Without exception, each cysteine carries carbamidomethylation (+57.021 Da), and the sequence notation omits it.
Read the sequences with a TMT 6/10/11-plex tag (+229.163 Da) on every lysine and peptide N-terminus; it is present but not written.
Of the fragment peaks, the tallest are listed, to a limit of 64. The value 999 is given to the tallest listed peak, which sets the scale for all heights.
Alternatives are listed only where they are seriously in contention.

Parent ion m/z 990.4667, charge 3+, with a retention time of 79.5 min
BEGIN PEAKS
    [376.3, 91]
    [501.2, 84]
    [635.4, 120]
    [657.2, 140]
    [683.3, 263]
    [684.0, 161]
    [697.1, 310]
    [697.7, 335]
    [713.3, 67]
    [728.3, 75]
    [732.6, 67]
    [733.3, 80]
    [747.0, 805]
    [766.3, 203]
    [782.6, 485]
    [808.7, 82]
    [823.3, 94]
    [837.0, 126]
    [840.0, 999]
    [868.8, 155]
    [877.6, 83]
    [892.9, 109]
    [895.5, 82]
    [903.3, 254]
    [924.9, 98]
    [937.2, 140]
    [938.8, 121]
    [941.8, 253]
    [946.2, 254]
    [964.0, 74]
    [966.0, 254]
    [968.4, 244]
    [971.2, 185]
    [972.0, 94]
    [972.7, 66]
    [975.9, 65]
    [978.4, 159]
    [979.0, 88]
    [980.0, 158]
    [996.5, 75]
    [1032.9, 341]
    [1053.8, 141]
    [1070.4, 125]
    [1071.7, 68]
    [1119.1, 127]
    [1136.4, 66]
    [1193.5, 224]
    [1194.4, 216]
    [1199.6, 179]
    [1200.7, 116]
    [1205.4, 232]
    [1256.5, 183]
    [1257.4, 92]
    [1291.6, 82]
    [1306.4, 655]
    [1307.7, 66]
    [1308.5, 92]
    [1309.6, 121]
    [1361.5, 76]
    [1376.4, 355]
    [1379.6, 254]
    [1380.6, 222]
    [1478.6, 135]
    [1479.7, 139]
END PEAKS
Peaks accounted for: 376.3: y1 | 635.4: y4 | 766.3: y5 | 895.5: y6 | 996.5: y7 | 1291.6: y10 | 713.3: b5 | 1070.4: b8 | 1199.6: b9 | 1256.5: b10 | 697.7: b11 2+ | 747.0: b12 2+ | 782.6: b13 2+ | 840.0: b14 2+ | 868.8: b15 2+ | 1193.5: y10-H3PO4 | 1308.5: y11-H3PO4 | 1379.6: y12-H3PO4 | 1478.6: y13-H3PO4 | 837.0: y15-H3PO4 2+ | 1119.1: b20-H3PO4 2+ | 978.4: y7-H2O or b17-H2O 2+ | 1200.7: b9 M+1 | 1257.4: b10 M+1 | 1380.6: y12-H3PO4 M+1 | 1479.7: y13-H3PO4 M+1
Suggested sequence: DAPSLEEVEGHVADGS(ph)ATEMGTTK
Reliability: fair, 80%
Other contenders: DAPSLEEVEGHVADGSAT(ph)EMGTTK, speculative, 20%
Protein's organism: Homo sapiens
Precursor neutral mass: 2968.378 Da

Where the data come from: The analysed material came from Homo sapiens. Sample details: strain: HEK293T; material: cells; extract: phosphopeptide enrichment (Fe-NTA); fraction: 3. Digestion: trypsin. Measured on Orbitrap Fusion Lumos (CID). Fragment masses are of low resolution, good to about 0.5 m/z.